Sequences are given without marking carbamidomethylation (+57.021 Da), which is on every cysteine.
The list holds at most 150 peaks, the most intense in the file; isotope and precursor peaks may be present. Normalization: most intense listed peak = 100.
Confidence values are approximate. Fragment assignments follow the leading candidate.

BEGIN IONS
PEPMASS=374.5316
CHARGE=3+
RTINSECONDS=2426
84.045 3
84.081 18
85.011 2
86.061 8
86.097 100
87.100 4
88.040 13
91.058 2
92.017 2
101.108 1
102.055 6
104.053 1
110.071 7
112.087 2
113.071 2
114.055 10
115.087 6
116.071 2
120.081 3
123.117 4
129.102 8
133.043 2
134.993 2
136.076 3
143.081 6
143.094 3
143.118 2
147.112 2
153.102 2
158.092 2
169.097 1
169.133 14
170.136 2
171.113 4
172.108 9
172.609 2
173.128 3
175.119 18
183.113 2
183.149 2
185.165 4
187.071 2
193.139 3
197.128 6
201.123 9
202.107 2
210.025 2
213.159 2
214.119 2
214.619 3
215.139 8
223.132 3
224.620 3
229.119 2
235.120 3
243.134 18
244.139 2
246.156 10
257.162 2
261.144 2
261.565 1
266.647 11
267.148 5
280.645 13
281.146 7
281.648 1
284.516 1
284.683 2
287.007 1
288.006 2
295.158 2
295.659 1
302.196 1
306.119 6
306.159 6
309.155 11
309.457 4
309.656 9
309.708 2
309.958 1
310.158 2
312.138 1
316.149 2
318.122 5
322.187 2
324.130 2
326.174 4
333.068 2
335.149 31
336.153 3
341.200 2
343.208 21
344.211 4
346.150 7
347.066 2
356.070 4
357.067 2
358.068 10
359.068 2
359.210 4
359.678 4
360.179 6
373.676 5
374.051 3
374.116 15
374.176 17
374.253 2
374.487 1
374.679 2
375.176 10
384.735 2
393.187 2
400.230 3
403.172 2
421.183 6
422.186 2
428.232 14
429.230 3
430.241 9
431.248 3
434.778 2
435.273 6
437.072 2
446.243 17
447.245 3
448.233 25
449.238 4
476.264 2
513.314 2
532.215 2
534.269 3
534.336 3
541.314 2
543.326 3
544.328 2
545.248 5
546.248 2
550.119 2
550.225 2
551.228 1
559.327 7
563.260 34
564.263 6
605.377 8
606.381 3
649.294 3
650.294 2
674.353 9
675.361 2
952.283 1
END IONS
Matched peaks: 175.119 y1, 335.149 y2, 448.233 y3, 224.620 y3^2+, 563.260 y4, 359.210 b3, 446.243 b4, 559.327 b5, 674.353 b6, 158.092 y1-NH3, 318.122 y2-NH3, 545.248 y4-H2O, 341.200 b3-H2O, 428.232 b4-H2O, 214.619 b4-H2O^2+, 541.314 b5-H2O, 101.108 a1, 173.128 int. SL-CO, 183.113 int. SL-H2O, 201.123 int. SL, 229.119 int. LD, 316.149 int. SLD, 84.081 K-NH3 immonium, 86.097 L/I immonium, 88.040 D immonium, 104.053 M immonium, 112.087 R-NH3 immonium, 133.043 C(cam) immonium, 87.100 L/I immonium 13C, 336.153 y2 13C, 447.245 b4 13C, 449.238 y3 13C, 546.248 y4-H2O 13C, 564.263 y4 13C, 675.361 b6 13C
Interpretation: KMVSLDICR, 0.99
Error: -0.3 ppm
Bond coverage: 6 of 8
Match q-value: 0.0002
From protein: Probable ATP-dependent RNA helicase DDX41 (DDX41, Q9UJV9)
Taxon: Homo sapiens

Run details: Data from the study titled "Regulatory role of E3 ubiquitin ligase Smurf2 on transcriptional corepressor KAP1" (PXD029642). The analysed material came from Homo sapiens. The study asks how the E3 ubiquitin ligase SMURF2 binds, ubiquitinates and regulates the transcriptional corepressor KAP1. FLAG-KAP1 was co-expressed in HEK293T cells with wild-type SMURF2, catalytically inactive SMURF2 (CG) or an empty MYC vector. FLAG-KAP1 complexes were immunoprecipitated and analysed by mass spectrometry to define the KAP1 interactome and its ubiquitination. Experimental condition: strain: HEK293T; material: cells; genotype: FLAG-KAP1 overexpression. Proteins were proteolysed with trypsin. Data were collected with HCD fragmentation on Q Exactive.